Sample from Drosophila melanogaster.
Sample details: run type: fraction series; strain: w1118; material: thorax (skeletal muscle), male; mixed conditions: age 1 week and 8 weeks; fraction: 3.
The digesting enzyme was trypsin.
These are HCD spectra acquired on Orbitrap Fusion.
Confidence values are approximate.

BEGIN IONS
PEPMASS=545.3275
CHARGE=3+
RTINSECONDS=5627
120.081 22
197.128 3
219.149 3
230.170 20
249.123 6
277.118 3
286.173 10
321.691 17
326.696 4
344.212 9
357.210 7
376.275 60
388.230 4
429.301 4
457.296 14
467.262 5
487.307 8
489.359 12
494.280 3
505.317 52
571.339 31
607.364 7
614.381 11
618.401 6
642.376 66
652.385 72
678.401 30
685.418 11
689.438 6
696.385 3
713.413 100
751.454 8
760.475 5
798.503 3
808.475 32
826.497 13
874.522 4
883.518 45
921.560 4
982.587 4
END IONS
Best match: [TMT6plex]-NINAAIGVFEK[TMT6plex] - very high, 99%
Modifications: a TMT 6/10/11-plex tag on the N-terminus and a TMT 6/10/11-plex tag on K11 | Theoretical neutral mass: 1632.9605 Da | Precursor error: +0.1 ppm | Matched intensity: 83% | Bonds covered: 10 of 10 | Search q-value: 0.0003 | Protein's organism: Drosophila melanogaster | Measured neutral mass: 1632.961 Da
Peak assignments: 120.081 is imm. F, 230.170 is whole tag, 249.123 is int(FE-CO), 277.118 is int(FE), 326.696 is y3 2+, 344.212 is b1, 376.275 is y1, 429.301 is a2, 457.296 is b2, 487.307 is y2-H2O, 505.317 is y2, 571.339 is b3, 614.381 is a4, 642.376 is b4, 652.385 is y3, 685.418 is a5, 696.385 is b5-NH3, 713.413 is b5, 751.454 is y4, 798.503 is a6, 808.475 is y5, 826.497 is b6, 883.518 is b7, 921.560 is y6, 982.587 is b8